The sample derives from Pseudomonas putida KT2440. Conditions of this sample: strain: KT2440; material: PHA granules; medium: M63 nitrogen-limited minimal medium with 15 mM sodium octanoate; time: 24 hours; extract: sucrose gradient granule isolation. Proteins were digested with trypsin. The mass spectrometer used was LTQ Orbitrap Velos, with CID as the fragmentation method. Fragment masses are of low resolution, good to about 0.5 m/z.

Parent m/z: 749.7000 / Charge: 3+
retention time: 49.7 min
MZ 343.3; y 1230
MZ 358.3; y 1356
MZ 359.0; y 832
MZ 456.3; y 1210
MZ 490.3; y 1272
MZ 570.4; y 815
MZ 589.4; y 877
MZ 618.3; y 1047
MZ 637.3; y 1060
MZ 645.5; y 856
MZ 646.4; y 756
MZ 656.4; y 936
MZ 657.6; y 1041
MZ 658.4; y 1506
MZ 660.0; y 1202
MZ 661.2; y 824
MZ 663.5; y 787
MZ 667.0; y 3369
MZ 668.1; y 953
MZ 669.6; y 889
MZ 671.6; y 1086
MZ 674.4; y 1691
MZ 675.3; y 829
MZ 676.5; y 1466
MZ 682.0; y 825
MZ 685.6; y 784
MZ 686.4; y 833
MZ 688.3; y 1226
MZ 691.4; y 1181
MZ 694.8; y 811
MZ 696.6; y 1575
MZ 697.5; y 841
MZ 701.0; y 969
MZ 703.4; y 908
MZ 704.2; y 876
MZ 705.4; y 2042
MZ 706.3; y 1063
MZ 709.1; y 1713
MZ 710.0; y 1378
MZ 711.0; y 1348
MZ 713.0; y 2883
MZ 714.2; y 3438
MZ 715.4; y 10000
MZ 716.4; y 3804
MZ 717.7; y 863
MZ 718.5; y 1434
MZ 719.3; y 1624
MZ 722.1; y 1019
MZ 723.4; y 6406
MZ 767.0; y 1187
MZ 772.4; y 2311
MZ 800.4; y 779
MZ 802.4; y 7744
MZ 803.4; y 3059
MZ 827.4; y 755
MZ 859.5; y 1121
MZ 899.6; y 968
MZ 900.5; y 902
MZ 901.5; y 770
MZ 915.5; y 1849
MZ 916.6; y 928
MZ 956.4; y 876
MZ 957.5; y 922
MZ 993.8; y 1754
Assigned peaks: {"y4": 490.3, "y5": 618.3, "y6": 715.4, "y7": 802.4, "y8": 915.5, "b6": 800.4, "b7": 899.6, "b11++": 667.0, "b12++": 723.4, "b13++": 767.0, "b17++": 993.8, "a3": 343.3, "y3-NH3 or y6++": 358.3, "y6 isotope": 716.4, "y7 isotope": 803.4, "y8 isotope": 916.6}
Interpretation: KELQDWVSSSD(+57.02)LSPQDISR
Posterior probability: 10%
Not ruled out: (+57.02)-KELQDWVSSSDLSPQDISR - 10%; KELQD(+57.02)WVSSSDLSPQDISR - 5%; KE(+57.02)LQDWVSSSDLSPQDISR - 5%; something unlisted - 70%
Localization is not certain.
Measured neutral mass: 2246.078 Da